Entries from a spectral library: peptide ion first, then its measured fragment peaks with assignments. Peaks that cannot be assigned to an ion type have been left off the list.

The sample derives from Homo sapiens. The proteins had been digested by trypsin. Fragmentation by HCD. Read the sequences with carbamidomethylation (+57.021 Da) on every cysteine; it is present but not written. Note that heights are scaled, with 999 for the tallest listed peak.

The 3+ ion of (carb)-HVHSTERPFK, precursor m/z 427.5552
102.055 , 46 imm(E)
110.072 , 715 imm(H)
129.102 , 460 y1-H2O
130.086 , 193 y1-NH3
147.113 , 247 y1
153.077 , 202 a1
181.072 , 292 b1
209.139 , 199 internal VH-CO
225.098 , 41 internal HS
237.134 , 320 internal VH
280.141 , 138 b2
391.232 , 45 y3
421.879 , 999 parent-NH3+++
432.728 , 205 y7++
485.729 , 62 b8-NH3++
492.257 , 62 y8-H2O++
492.750 , 66 y8-NH3++
501.261 , 521 y8++
550.792 , 180 y9++
559.264 , 199 b9-NH3++
676.373 , 68 y5
777.422 , 71 y6
864.451 , 209 y7
Probability: 0.99